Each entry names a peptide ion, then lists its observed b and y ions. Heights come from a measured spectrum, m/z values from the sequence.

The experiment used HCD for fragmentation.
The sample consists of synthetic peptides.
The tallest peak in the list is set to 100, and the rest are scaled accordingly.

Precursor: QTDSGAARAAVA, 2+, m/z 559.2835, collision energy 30
230.114 ... 29 [b2]
487.299 ... 14 [y5]
514.760 ... 11 [b11^2]
558.336 ... 49 [y6]
629.373 ... 26 [y7]
686.394 ... 66 [y8]
773.426 ... 52 [y9]
888.453 ... 100 [y10]
989.501 ... 22 [y11]

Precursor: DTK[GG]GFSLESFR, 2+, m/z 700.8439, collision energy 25
175.119 ... 6 [y1]
217.082 ... 3 [b2]
322.187 ... 5 [y2]
409.219 ... 16 [y3]
459.220 ... 47 [b3]
516.241 ... 7 [b4]
538.262 ... 16 [y4]
592.807 ... 83 [y9^2]
643.330 ... 27 [y10^2]
651.346 ... 13 [y5]
663.310 ... 16 [b5]
738.378 ... 42 [y6]
750.342 ... 4 [b6]
863.426 ... 5 [b7]
885.446 ... 21 [y7]
942.468 ... 100 [y8]
992.468 ... 5 [b8]
1079.500 ... 1 [b9]
1184.606 ... 5 [y9]
1226.569 ... 2 [b10]

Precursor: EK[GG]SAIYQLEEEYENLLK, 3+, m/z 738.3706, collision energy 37
147.113 ... 57 [y1]
187.144 ... 12 [y3^2]
244.166 ... 10 [y4^2]
260.197 ... 54 [y2]
372.188 ... 44 [b2]
373.281 ... 24 [y3]
403.706 ... 12 [b6^2]
487.324 ... 52 [y4]
530.257 ... 14 [b4]
616.366 ... 31 [y5]
643.341 ... 100 [b5]
779.430 ... 50 [y6]
806.404 ... 40 [b6]
908.472 ... 37 [y7]
934.463 ... 45 [b7]
1037.515 ... 54 [y8]
1047.547 ... 12 [b8]
1166.558 ... 38 [y9]
1279.642 ... 24 [y10]

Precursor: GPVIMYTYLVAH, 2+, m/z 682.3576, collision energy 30
155.081 ... 76 [b2]
156.077 ... 25 [y1]
227.114 ... 36 [y2]
254.150 ... 100 [b3]
326.182 ... 24 [y3]
367.234 ... 20 [b4]
439.266 ... 11 [y4]
498.274 ... 9 [b5]
602.330 ... 12 [y5]
661.338 ... 4 [b6]
703.377 ... 22 [y6]
866.441 ... 44 [y7]
997.481 ... 53 [y8]
1110.565 ... 28 [y9]
1209.634 ... 7 [y10]

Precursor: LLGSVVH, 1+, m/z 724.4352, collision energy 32
156.077 ... 96 [y1]
227.175 ... 12 [b2]
255.145 ... 100 [y2]
284.197 ... 13 [b3]
354.214 ... 12 [y3]
371.229 ... 17 [b4]
441.246 ... 8 [y4]
470.297 ... 21 [b5]
498.267 ... 23 [y5]
569.366 ... 9 [b6]

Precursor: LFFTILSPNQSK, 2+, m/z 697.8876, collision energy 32
147.113 ... 30 [y1]
234.145 ... 5 [y2]
261.160 ... 66 [b2]
362.203 ... 14 [y3]
408.228 ... 11 [b3]
476.246 ... 7 [y4]
509.276 ... 14 [b4]
573.299 ... 84 [y5]
622.360 ... 6 [b5]
641.346 ... 6 [y11^2]
660.331 ... 100 [y6]
735.444 ... 3 [b6]
773.415 ... 99 [y7]
886.499 ... 36 [y8]
987.547 ... 43 [y9]
1033.572 ... 11 [b9]
1134.615 ... 41 [y10]
1281.684 ... 5 [y11]

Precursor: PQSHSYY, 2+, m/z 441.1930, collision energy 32
182.081 ... 97 [y1]
225.608 ... 78 [b4^2]
226.119 ... 49 [b2]
269.124 ... 100 [b5^2]
313.151 ... 39 [b3]
345.145 ... 42 [y2]
350.656 ... 14 [b6^2]
450.210 ... 64 [b4]
537.242 ... 100 [b5]
569.235 ... 20 [y4]
656.267 ... 16 [y5]
700.305 ... 6 [b6]
784.326 ... 18 [y6]

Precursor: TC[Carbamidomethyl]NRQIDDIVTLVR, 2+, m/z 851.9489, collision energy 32
175.119 ... 59 [y1]
262.086 ... 4 [b2]
387.271 ... 5 [y3]
488.319 ... 8 [y4]
502.217 ... 14 [b8^2]
532.230 ... 17 [b4]
558.759 ... 17 [b9^2]
587.388 ... 9 [y5]
608.293 ... 5 [b10^2]
658.817 ... 15 [b11^2]
700.472 ... 91 [y6]
721.410 ... 6 [y12^2]
801.425 ... 5 [y13^2]
815.499 ... 100 [y7]
888.399 ... 89 [b7]
930.525 ... 26 [y8]
1003.426 ... 93 [b8]
1043.609 ... 16 [y9]
1116.510 ... 6 [b9]
1171.668 ... 24 [y10]
1316.626 ... 5 [b11]
1528.779 ... 5 [b13]

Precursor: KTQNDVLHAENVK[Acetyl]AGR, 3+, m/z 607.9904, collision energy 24
230.150 ... 3 [b2]
232.140 ... 2 [y2]
303.178 ... 4 [y3]
468.749 ... 37 [b8^2]
473.283 ... 13 [y4]
504.267 ... 21 [b9^2]
512.270 ... 21 [y9^2]
568.788 ... 21 [b10^2]
572.352 ... 3 [y5]
587.278 ... 14 [b5]
618.346 ... 22 [y11^2]
625.810 ... 13 [b11^2]
675.344 ... 16 [b12^2]
675.860 ... 8 [y12^2]
686.394 ... 15 [y6]
732.881 ... 12 [y13^2]
760.397 ... 7 [b13^2]
795.915 ... 4 [b14^2]
796.911 ... 25 [y14^2]
799.431 ... 22 [b7]
815.437 ... 24 [y7]
847.434 ... 100 [y15^2]
886.474 ... 35 [y8]
1023.533 ... 4 [y9]

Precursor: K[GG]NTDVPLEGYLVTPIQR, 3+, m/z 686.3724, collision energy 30
175.119 ... 8 [y1]
257.161 ... 7 [y4^2]
303.178 ... 3 [y2]
307.685 ... 5 [y5^2]
357.188 ... 2 [b2]
385.196 ... 9 [b6^2]
416.262 ... 2 [y3]
441.738 ... 2 [b7^2]
458.236 ... 1 [b3]
506.259 ... 4 [b8^2]
513.314 ... 50 [y4]
534.770 ... 11 [b9^2]
614.362 ... 84 [y5]
616.301 ... 6 [b10^2]
672.331 ... 52 [b5]
672.843 ... 3 [b11^2]
693.393 ... 3 [y12^2]
713.430 ... 100 [y6]
769.384 ... 3 [b6]
826.515 ... 43 [y7]
882.468 ... 13 [b7]
989.578 ... 8 [y8]
1011.511 ... 8 [b8]
1046.599 ... 19 [y9]
1068.532 ... 32 [b9]
1175.642 ... 5 [y10]
1231.595 ... 16 [b10]
1344.679 ... 4 [b11]

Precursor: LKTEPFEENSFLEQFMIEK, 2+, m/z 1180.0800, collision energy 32
147.113 ... 41 [y1]
242.186 ... 92 [b2]
276.155 ... 54 [y2]
343.234 ... 43 [b3]
389.239 ... 54 [y3]
472.277 ... 68 [b4]
520.280 ... 100 [y4]
667.348 ... 76 [y5]
795.407 ... 57 [y6]
924.450 ... 65 [y7]
944.445 ... 30 [y15^2]
1037.534 ... 51 [y8]
1184.602 ... 46 [y9]
1271.634 ... 22 [y10]
1322.626 ... 35 [b11]
1385.677 ... 32 [y11]
1435.710 ... 27 [b12]
1514.720 ... 35 [y12]
1564.753 ... 24 [b13]
1643.762 ... 27 [y13]
1887.883 ... 100 [y15]

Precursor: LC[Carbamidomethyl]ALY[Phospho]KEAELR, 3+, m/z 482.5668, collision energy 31
175.119 ... 10 [y1]
274.122 ... 17 [b2]
288.203 ... 29 [y2]
345.159 ... 12 [b3]
373.214 ... 2 [y6^2]
417.246 ... 9 [y3]
488.283 ... 20 [y4]
494.729 ... 42 [y7^2]
551.271 ... 43 [y8^2]
586.789 ... 100 [y9^2]
617.325 ... 25 [y5]
666.805 ... 64 [y10^2]
745.420 ... 23 [y6]
988.450 ... 24 [y7]
1101.534 ... 8 [y8]